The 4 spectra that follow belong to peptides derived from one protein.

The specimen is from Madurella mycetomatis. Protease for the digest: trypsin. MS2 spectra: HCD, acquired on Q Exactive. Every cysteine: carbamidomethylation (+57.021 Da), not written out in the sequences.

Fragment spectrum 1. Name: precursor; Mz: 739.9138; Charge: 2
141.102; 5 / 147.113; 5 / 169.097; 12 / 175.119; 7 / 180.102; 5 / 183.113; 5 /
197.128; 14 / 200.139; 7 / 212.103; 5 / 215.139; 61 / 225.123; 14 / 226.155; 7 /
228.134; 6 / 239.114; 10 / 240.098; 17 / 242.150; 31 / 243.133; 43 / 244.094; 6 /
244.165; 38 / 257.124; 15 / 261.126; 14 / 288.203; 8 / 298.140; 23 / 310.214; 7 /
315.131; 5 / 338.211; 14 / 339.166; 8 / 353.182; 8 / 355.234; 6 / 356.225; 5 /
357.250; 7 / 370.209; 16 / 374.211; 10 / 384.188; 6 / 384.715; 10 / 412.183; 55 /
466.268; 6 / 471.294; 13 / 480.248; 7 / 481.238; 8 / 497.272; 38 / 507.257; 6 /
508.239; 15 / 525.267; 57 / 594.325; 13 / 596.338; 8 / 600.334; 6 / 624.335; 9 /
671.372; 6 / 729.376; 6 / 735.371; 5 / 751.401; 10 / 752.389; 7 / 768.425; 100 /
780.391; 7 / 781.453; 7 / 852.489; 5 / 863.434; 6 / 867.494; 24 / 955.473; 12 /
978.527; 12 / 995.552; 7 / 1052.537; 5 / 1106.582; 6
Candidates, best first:
1. ELLQQVPAENLPK [99%]
Peak assignments:
141.102; 5 "int PA-CO" / 147.113; 5 "y1" / 169.097; 12 "int PA" / 175.119; 7 "unknown" / 180.102; 5 "unknown" / 183.113; 5 "unknown" /
197.128; 14 "int VP" / 200.139; 7 "int QV-CO" / 212.103; 5 "unknown" / 215.139; 61 "a2" / 225.123; 14 "b2-H2O" / 226.155; 7 "y2-H2O" /
228.134; 6 "int QV" / 239.114; 10 "unknown" / 240.098; 17 "unknown" / 242.150; 31 "int LQ" / 243.133; 43 "b2" / 244.094; 6 "int EN" /
244.165; 38 "y2" / 257.124; 15 "int QQ" / 261.126; 14 "unknown" / 288.203; 8 "unknown" / 298.140; 23 "int PAE" / 310.214; 7 "unknown" /
315.131; 5 "int AEN" / 338.211; 14 "b3-H2O" / 339.166; 8 "unknown" / 353.182; 8 "unknown" / 355.234; 6 "int LLQ" / 356.225; 5 "unknown" /
357.250; 7 "y3" / 370.209; 16 "int LQQ" / 374.211; 10 "unknown" / 384.188; 6 "unknown" / 384.715; 10 "y7(2+)" / 412.183; 55 "int PAEN" /
466.268; 6 "b4-H2O" / 471.294; 13 "y4" / 480.248; 7 "unknown" / 481.238; 8 "unknown" / 497.272; 38 "unknown" / 507.257; 6 "unknown" /
508.239; 15 "unknown" / 525.267; 57 "int PAENL" / 594.325; 13 "b5-H2O" / 596.338; 8 "unknown" / 600.334; 6 "y5" / 624.335; 9 "unknown" /
671.372; 6 "y6" / 729.376; 6 "unknown" / 735.371; 5 "unknown" / 751.401; 10 "y7-NH3" / 752.389; 7 "unknown" / 768.425; 100 "y7" /
780.391; 7 "unknown" / 781.453; 7 "unknown" / 852.489; 5 "unknown" / 863.434; 6 "unknown" / 867.494; 24 "y8" / 955.473; 12 "unknown" /
978.527; 12 "y9-NH3" / 995.552; 7 "y9" / 1052.537; 5 "unknown" / 1106.582; 6 "y10-NH3"

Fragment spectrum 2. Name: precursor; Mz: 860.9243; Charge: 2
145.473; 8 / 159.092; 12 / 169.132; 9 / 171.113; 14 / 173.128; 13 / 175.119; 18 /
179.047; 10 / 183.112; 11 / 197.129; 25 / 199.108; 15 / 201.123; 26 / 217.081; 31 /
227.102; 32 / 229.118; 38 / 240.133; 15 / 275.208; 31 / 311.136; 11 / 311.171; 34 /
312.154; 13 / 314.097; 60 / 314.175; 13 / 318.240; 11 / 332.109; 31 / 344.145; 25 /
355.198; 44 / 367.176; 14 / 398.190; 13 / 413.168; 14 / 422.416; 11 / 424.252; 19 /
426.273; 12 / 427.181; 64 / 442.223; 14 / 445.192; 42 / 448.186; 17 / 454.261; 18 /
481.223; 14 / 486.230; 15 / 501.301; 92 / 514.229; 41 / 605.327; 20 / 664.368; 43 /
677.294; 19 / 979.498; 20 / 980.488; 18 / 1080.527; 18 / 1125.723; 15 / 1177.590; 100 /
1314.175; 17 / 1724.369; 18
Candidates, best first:
1. LDDTVPTWEYPEKK [99%]
Peak assignments:
145.473; 8 "unknown" / 159.092; 12 "immonium W" / 169.132; 9 "int VP-CO" / 171.113; 14 "int PT-CO" / 173.128; 13 "unknown" / 175.119; 18 "unknown" /
179.047; 10 "unknown" / 183.112; 11 "unknown" / 197.129; 25 "int VP" / 199.108; 15 "int PT" / 201.123; 26 "a2" / 217.081; 31 "int DT" /
227.102; 32 "int PE" / 229.118; 38 "b2" / 240.133; 15 "unknown" / 275.208; 31 "y2" / 311.136; 11 "unknown" / 311.171; 34 "unknown" /
312.154; 13 "unknown" / 314.097; 60 "int DDT-H2O" / 314.175; 13 "unknown" / 318.240; 11 "unknown" / 332.109; 31 "int DDT" / 344.145; 25 "b3" /
355.198; 44 "int PEK" / 367.176; 14 "unknown" / 398.190; 13 "unknown" / 413.168; 14 "unknown" / 422.416; 11 "unknown" / 424.252; 19 "unknown" /
426.273; 12 "unknown" / 427.181; 64 "b4-H2O" / 442.223; 14 "unknown" / 445.192; 42 "b4" / 448.186; 17 "unknown" / 454.261; 18 "unknown" /
481.223; 14 "unknown" / 486.230; 15 "unknown" / 501.301; 92 "y4" / 514.229; 41 "int PTWE" / 605.327; 20 "unknown" / 664.368; 43 "y5" /
677.294; 19 "int PTWEY" / 979.498; 20 "y7" / 980.488; 18 "unknown" / 1080.527; 18 "y8" / 1125.723; 15 "unknown" / 1177.590; 100 "y9" /
1314.175; 17 "unknown" / 1724.369; 18 "unknown"

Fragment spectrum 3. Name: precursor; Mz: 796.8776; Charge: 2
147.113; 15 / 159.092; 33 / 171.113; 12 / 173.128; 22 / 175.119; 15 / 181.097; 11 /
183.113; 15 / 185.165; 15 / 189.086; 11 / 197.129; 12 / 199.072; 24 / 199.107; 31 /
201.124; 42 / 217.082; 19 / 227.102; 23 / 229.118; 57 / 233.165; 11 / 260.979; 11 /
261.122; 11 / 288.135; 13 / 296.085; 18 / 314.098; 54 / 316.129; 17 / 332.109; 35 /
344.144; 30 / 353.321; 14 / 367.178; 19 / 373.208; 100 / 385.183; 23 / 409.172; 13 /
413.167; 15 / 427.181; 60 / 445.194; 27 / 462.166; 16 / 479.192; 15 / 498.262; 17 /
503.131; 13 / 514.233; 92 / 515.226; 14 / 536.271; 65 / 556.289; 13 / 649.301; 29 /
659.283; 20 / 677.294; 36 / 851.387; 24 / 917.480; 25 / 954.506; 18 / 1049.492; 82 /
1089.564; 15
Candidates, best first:
1. LDDTVPTWEYPEK [99%]
Peak assignments:
147.113; 15 "y1" / 159.092; 33 "immonium W" / 171.113; 12 "int PT-CO" / 173.128; 22 "unknown" / 175.119; 15 "unknown" / 181.097; 11 "int PT-H2O" /
183.113; 15 "unknown" / 185.165; 15 "unknown" / 189.086; 11 "int DT-CO" / 197.129; 12 "int VP" / 199.072; 24 "int DT-H2O" / 199.107; 31 "int PT" /
201.124; 42 "a2" / 217.082; 19 "int DT" / 227.102; 23 "int PE" / 229.118; 57 "b2" / 233.165; 11 "unknown" / 260.979; 11 "unknown" /
261.122; 11 "int YP" / 288.135; 13 "int TW" / 296.085; 18 "unknown" / 314.098; 54 "int DDT-H2O" / 316.129; 17 "int WE" / 332.109; 35 "int DDT" /
344.144; 30 "b3" / 353.321; 14 "unknown" / 367.178; 19 "unknown" / 373.208; 100 "y3" / 385.183; 23 "unknown" / 409.172; 13 "unknown" /
413.167; 15 "unknown" / 427.181; 60 "b4-H2O" / 445.194; 27 "b4" / 462.166; 16 "unknown" / 479.192; 15 "int WEY" / 498.262; 17 "unknown" /
503.131; 13 "unknown" / 514.233; 92 "int PTWE" / 515.226; 14 "unknown" / 536.271; 65 "y4" / 556.289; 13 "unknown" / 649.301; 29 "unknown" /
659.283; 20 "unknown" / 677.294; 36 "int PTWEY" / 851.387; 24 "y6" / 917.480; 25 "unknown" / 954.506; 18 "unknown" / 1049.492; 82 "y8" /
1089.564; 15 "unknown"

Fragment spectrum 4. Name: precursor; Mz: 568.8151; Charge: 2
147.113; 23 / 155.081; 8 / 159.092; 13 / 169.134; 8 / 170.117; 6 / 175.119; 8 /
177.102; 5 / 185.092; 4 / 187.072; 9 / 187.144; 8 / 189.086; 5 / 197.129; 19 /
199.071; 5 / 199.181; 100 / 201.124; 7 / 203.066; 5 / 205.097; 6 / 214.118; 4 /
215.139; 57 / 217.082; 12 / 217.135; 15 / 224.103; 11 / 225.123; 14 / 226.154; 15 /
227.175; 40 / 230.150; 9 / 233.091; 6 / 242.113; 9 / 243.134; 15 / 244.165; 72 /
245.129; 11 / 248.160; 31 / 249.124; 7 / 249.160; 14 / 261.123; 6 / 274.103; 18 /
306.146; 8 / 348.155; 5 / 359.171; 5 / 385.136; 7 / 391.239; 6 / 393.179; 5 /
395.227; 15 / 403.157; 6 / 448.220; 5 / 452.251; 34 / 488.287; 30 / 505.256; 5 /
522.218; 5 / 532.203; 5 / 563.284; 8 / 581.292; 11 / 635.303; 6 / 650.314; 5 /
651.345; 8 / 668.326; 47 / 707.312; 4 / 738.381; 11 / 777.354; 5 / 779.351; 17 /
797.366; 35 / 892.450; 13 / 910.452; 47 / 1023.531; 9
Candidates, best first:
1. LLLESEGFTK [99%]
Peak assignments:
147.113; 23 "y1" / 155.081; 8 "unknown" / 159.092; 13 "unknown" / 169.134; 8 "unknown" / 170.117; 6 "unknown" / 175.119; 8 "unknown" /
177.102; 5 "int GF-CO" / 185.092; 4 "unknown" / 187.072; 9 "int EG" / 187.144; 8 "unknown" / 189.086; 5 "int ES-CO" / 197.129; 19 "unknown" /
199.071; 5 "int ES-H2O" / 199.181; 100 "a2" / 201.124; 7 "unknown" / 203.066; 5 "unknown" / 205.097; 6 "int GF" / 214.118; 4 "unknown" /
215.139; 57 "int LE-CO" / 217.082; 12 "int ES" / 217.135; 15 "unknown" / 224.103; 11 "unknown" / 225.123; 14 "int LE-H2O" / 226.154; 15 "unknown" /
227.175; 40 "b2" / 230.150; 9 "y2-H2O" / 233.091; 6 "unknown" / 242.113; 9 "unknown" / 243.134; 15 "int LE" / 244.165; 72 "unknown" /
245.129; 11 "unknown" / 248.160; 31 "y2" / 249.124; 7 "int FT" / 249.160; 14 "unknown" / 261.123; 6 "unknown" / 274.103; 18 "int SEG" /
306.146; 8 "int GFT" / 348.155; 5 "unknown" / 359.171; 5 "unknown" / 385.136; 7 "unknown" / 391.239; 6 "unknown" / 393.179; 5 "unknown" /
395.227; 15 "y3" / 403.157; 6 "unknown" / 448.220; 5 "unknown" / 452.251; 34 "y4" / 488.287; 30 "unknown" / 505.256; 5 "unknown" /
522.218; 5 "unknown" / 532.203; 5 "unknown" / 563.284; 8 "y5-H2O" / 581.292; 11 "y5" / 635.303; 6 "unknown" / 650.314; 5 "y6-H2O" /
651.345; 8 "unknown" / 668.326; 47 "y6" / 707.312; 4 "unknown" / 738.381; 11 "unknown" / 777.354; 5 "unknown" / 779.351; 17 "y7-H2O" /
797.366; 35 "y7" / 892.450; 13 "unknown" / 910.452; 47 "y8" / 1023.531; 9 "y9"

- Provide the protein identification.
  Sec14 cytosolic factor (MMYC01_205743, A0A175W225).

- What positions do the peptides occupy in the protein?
  LLLESEGFTK (48-57), LDDTVPTWEYPEK (94-106), LDDTVPTWEYPEKK (94-107), ELLQQVPAENLPK (256-268).

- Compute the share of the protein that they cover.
  10% coverage, from 37 of 363 residues.